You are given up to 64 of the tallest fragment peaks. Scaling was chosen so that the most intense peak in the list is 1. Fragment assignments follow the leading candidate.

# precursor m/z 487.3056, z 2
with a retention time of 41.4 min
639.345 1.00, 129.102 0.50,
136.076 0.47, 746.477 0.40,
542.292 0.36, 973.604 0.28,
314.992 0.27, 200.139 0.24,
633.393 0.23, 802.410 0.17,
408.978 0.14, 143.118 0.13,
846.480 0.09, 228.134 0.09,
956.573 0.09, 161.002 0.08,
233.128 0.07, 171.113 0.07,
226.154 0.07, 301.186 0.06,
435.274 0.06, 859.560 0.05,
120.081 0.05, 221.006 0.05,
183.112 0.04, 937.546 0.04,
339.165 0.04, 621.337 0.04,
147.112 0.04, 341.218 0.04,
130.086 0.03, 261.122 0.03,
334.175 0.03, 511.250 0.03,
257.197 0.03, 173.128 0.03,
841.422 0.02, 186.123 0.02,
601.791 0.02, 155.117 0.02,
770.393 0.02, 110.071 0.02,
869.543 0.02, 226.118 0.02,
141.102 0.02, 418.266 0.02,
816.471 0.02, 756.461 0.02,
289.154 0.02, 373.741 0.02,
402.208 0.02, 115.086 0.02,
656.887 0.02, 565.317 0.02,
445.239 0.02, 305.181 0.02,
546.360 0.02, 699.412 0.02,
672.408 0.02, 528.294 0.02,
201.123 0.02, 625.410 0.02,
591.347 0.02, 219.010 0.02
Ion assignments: 129.102 y1-H2O | 130.086 y1-NH3 | 147.112 y1 | 200.139 a2 | 201.123 y2-NH3 | 228.134 b2 | 305.181 y3 | 341.218 b3 | 373.741 y7²⁺ | 418.266 y4 | 546.360 y5 | 633.393 y6 | 746.477 y7 | 756.461 b7 | 859.560 y8 | 973.604 parent
Sequence: NLISKLSAK (99%)
Modifications: none; Formula: C43H80N12O13; Mass error: -0.1 ppm; Cleavages seen: 8 of 8; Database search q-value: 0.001; Precursor neutral mass: 972.597 Da; Stretches of unproven order: none
Further peaks fit a co-eluting peptide: GIYPPGSPGK, 2+, precursor 486.76. Ions: 171.113 b2 | 301.186 y3 | 334.175 b3 | 445.239 y5 | 542.292 y6 | 639.345 y7 | 802.410 y8

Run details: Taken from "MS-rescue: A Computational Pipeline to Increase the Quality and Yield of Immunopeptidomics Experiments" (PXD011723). Source organism: Homo sapiens. No protease was used to prepare these peptides. Acquisition instrument: Orbitrap Fusion Lumos.